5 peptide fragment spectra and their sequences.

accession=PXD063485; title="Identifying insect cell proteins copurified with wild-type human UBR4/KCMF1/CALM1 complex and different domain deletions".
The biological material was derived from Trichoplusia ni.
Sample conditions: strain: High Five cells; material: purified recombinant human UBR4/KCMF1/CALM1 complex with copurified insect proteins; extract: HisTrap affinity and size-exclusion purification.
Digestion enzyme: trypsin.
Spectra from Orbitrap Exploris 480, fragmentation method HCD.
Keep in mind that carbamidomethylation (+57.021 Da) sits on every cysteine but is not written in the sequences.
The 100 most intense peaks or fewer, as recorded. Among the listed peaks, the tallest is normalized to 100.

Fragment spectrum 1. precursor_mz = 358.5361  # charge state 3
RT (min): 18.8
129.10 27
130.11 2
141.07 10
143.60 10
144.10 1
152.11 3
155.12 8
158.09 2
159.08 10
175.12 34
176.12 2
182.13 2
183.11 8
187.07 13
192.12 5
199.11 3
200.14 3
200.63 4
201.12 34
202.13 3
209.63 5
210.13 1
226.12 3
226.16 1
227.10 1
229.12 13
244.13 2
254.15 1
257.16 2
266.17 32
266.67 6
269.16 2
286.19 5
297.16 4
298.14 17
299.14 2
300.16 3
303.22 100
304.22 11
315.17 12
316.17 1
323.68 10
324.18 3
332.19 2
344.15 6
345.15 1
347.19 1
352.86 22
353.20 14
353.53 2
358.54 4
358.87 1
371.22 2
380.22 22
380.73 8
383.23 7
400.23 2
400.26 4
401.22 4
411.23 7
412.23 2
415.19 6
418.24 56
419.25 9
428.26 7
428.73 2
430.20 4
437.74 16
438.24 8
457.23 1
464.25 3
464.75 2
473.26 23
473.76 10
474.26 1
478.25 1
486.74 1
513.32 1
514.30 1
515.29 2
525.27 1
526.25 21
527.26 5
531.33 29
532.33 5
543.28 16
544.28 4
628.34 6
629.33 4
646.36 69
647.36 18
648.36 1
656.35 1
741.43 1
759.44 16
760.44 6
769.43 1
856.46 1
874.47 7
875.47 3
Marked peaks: [(175.12, "y1"), (303.22, "y2"), (152.11, "y2++"), (418.24, "y3"), (209.63, "y3++"), (531.33, "y4"), (266.17, "y4++"), (646.36, "y5"), (323.68, "y5++"), (759.44, "y6"), (380.22, "y6++"), (874.47, "y7"), (437.74, "y7++"), (473.26, "y8++"), (200.14, "b2"), (315.17, "b3"), (428.26, "b4"), (543.28, "b5"), (158.09, "y1-NH3"), (286.19, "y2-NH3"), (143.60, "y2-NH3++"), (400.23, "y3-H2O"), (401.22, "y3-NH3"), (513.32, "y4-H2O"), (514.30, "y4-NH3"), (257.16, "y4-H2O++"), (628.34, "y5-H2O"), (629.33, "y5-NH3"), (741.43, "y6-H2O"), (371.22, "y6-H2O++"), (856.46, "y7-H2O"), (428.73, "y7-H2O++"), (464.25, "y8-H2O++"), (182.13, "b2-H2O"), (183.11, "b2-NH3"), (297.16, "b3-H2O"), (298.14, "b3-NH3"), (411.23, "b4-NH3"), (525.27, "b5-H2O"), (526.25, "b5-NH3"), (400.26, "a4"), (515.29, "a5"), (352.86, "prec-NH3+++"), (358.54, "prec+++"), (159.08, "internal-AD-CO"), (187.07, "internal-AD"), (201.12, "internal-DI-CO"), (229.12, "internal-DI"), (244.13, "internal-DK"), (300.16, "internal-ADI"), (344.15, "internal-DID"), (415.19, "internal-ADID"), (457.23, "internal-DIDL"), (144.10, "y2-NH3++ isotope"), (176.12, "y1 isotope"), (202.13, "internal-DI-CO isotope"), (210.13, "y3++ isotope"), (266.67, "y4++ isotope"), (299.14, "b3-NH3 isotope"), (304.22, "y2 isotope"), (316.17, "b3 isotope"), (324.18, "y5++ isotope"), (345.15, "internal-DID isotope"), (353.20, "prec-NH3+++ isotope"), (353.53, "prec-NH3+++ 2nd isotope"), (358.87, "prec+++ isotope"), (380.73, "y6++ isotope"), (412.23, "b4-NH3 isotope"), (419.25, "y3 isotope"), (438.24, "y7++ isotope"), (464.75, "y8-H2O++ isotope"), (473.76, "y8++ isotope"), (474.26, "y8++ 2nd isotope"), (527.26, "b5-NH3 isotope"), (532.33, "y4 isotope"), (544.28, "b5 isotope"), (647.36, "y5 isotope"), (648.36, "y5 2nd isotope"), (760.44, "y6 isotope"), (875.47, "y7 isotope")]
Call: KADIDLDKR
Conf.: 99%
PTMs: none

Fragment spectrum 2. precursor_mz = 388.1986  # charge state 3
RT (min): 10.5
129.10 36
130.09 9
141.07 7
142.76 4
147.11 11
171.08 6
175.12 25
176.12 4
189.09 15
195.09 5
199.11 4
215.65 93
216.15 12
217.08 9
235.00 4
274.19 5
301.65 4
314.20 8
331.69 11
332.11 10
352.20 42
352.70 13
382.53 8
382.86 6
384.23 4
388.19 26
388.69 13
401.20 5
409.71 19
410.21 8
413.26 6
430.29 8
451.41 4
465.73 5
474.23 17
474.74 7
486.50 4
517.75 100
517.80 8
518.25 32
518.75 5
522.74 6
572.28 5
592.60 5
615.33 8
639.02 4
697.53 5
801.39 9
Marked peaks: [(175.12, "y1"), (430.29, "y3"), (215.65, "y3++"), (352.20, "y6++"), (409.71, "y7++"), (474.23, "y8++"), (517.75, "y9++"), (314.20, "y2-NH3"), (413.26, "y3-NH3"), (615.33, "y5-NH3"), (801.39, "y7-NH3"), (401.20, "y7-NH3++"), (199.11, "b2-NH3"), (382.53, "prec-NH3+++"), (189.09, "internal-SE-CO"), (217.08, "internal-SE"), (332.11, "internal-SED"), (176.12, "y1 isotope"), (216.15, "y3++ isotope"), (352.70, "y6++ isotope"), (382.86, "prec-NH3+++ isotope"), (410.21, "y7++ isotope"), (474.74, "y8++ isotope"), (518.25, "y9++ isotope"), (518.75, "y9++ 2nd isotope")]
Call: KSEDASDVRR
Conf.: 99%
PTMs: none

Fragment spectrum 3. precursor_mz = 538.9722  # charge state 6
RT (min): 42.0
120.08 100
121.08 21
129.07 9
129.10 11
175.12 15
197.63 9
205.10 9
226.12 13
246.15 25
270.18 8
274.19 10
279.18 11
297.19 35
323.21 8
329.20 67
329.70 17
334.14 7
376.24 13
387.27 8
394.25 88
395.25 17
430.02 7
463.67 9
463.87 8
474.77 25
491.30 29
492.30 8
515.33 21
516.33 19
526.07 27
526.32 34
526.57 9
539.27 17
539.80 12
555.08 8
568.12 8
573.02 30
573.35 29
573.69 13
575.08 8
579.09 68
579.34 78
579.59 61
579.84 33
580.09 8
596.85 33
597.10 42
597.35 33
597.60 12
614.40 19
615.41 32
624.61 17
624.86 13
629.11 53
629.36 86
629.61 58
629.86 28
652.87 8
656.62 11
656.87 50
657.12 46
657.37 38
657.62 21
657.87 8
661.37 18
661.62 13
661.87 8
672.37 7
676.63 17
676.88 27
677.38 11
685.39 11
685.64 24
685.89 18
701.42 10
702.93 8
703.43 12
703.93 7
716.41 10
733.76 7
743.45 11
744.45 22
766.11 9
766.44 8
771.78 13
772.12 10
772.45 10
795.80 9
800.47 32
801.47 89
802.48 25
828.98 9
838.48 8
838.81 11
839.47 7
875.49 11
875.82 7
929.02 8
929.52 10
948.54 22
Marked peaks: [(175.12, "y1"), (329.20, "y6++"), (702.93, "y13++"), (573.02, "y15+++"), (771.78, "y21+++"), (838.48, "y23+++"), (297.19, "b3"), (394.25, "b4"), (197.63, "b4++"), (491.30, "b5"), (246.15, "b5++"), (716.41, "b7"), (279.18, "b3-H2O"), (376.24, "b4-H2O"), (270.18, "internal-VVA"), (329.70, "y6++ isotope"), (395.25, "b4 isotope"), (492.30, "b5 isotope"), (573.35, "y15+++ isotope"), (573.69, "y15+++ 2nd isotope"), (703.43, "y13++ isotope"), (703.93, "y13++ 2nd isotope"), (772.12, "y21+++ isotope"), (772.45, "y21+++ 2nd isotope"), (838.81, "y23+++ isotope")]
Call: KPAPPPQEAPDVVADRRPPVILLDSAARPR
Conf.: 90%
PTMs: none

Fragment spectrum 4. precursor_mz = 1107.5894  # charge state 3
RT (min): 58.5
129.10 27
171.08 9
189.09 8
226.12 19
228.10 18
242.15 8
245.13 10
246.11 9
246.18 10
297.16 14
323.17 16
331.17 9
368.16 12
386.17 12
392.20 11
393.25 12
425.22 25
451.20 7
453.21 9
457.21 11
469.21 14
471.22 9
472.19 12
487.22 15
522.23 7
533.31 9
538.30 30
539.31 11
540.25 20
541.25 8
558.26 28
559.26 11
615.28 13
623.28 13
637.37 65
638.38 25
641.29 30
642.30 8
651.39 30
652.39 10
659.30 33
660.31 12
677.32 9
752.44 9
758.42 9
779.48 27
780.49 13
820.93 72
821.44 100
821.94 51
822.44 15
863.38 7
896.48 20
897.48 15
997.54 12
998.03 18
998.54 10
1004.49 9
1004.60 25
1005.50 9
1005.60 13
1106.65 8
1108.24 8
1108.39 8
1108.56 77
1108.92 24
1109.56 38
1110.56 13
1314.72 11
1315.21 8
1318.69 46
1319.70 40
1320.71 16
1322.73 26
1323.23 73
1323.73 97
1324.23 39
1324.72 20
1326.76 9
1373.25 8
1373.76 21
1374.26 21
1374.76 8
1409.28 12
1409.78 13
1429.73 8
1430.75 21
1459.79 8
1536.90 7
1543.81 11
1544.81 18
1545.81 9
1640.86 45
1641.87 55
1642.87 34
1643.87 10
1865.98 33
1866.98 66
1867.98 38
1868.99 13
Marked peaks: [(246.18, "y2"), (393.25, "y3"), (637.37, "y5"), (896.48, "y7"), (1318.69, "y11"), (1543.81, "y13"), (1640.86, "y14"), (820.93, "y14++"), (1865.98, "y16"), (997.54, "y17++"), (1322.73, "y23++"), (1373.25, "y24++"), (189.09, "b2"), (246.11, "b3"), (677.32, "b8"), (129.10, "y1-H2O"), (1429.73, "y12-NH3"), (171.08, "b2-H2O"), (228.10, "b3-H2O"), (386.17, "b5-H2O"), (487.22, "b6-H2O"), (558.26, "b7-H2O"), (659.30, "b8-H2O"), (297.16, "internal-PAQ"), (323.17, "internal-PQP"), (331.17, "internal-TGTA"), (392.20, "internal-PFF"), (425.22, "internal-PAQQ"), (472.19, "internal-PDMQ"), (533.31, "internal-PPQPL"), (538.30, "internal-PAQQL"), (651.39, "internal-PAQQLL"), (539.31, "internal-PAQQL isotope"), (559.26, "b7-H2O isotope"), (638.38, "y5 isotope"), (652.39, "internal-PAQQLL isotope"), (660.31, "b8-H2O isotope"), (821.44, "y14++ isotope"), (821.94, "y14++ 2nd isotope"), (822.44, "y14++ 3rd isotope"), (897.48, "y7 isotope"), (1319.70, "y11 isotope"), (1320.71, "y11 2nd isotope"), (1323.23, "y23++ isotope"), (1323.73, "y23++ 2nd isotope"), (1324.23, "y23++ 3rd isotope"), (1373.76, "y24++ isotope"), (1374.26, "y24++ 2nd isotope"), (1374.76, "y24++ 3rd isotope"), (1544.81, "y13 isotope"), (1545.81, "y13 2nd isotope"), (1641.87, "y14 isotope"), (1642.87, "y14 2nd isotope"), (1643.87, "y14 3rd isotope"), (1866.98, "y16 isotope"), (1867.98, "y16 2nd isotope"), (1868.99, "y16 3rd isotope")]
Call: TSGTGTATPAQQLLKPQPPQPLPDMQPFFVK
Conf.: 90%
PTMs: none

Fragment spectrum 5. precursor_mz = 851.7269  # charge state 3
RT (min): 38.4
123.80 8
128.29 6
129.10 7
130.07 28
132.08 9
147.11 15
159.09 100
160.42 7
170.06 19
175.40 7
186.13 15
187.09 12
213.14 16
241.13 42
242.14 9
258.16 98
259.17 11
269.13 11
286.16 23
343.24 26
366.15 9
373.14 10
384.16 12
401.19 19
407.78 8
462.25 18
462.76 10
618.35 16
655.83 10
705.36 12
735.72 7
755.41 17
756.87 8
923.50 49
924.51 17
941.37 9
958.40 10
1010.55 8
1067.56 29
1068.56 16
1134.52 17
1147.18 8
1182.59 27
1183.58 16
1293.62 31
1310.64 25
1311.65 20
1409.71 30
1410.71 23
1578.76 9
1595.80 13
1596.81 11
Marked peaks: [(147.11, "y1"), (343.24, "y3"), (618.35, "y6"), (755.41, "y7"), (923.50, "y9"), (462.25, "y9++"), (1010.55, "y10"), (1067.56, "y11"), (1182.59, "y12"), (1310.64, "y13"), (655.83, "y13++"), (1409.71, "y14"), (705.36, "y14++"), (1595.80, "y15"), (1134.52, "y21++"), (286.16, "b2"), (401.19, "b3"), (958.40, "b8"), (129.10, "y1-H2O"), (1293.62, "y13-NH3"), (1578.76, "y15-NH3"), (941.37, "b8-NH3"), (258.16, "a2"), (373.14, "internal-NEE"), (159.09, "immonium W"), (259.17, "a2 isotope"), (462.76, "y9++ isotope"), (924.51, "y9 isotope"), (1068.56, "y11 isotope"), (1311.65, "y13 isotope"), (1410.71, "y14 isotope"), (1596.81, "y15 isotope")]
Call: WVDANNEEWVQDGSPAHSSTPVK
Conf.: 99%
PTMs: none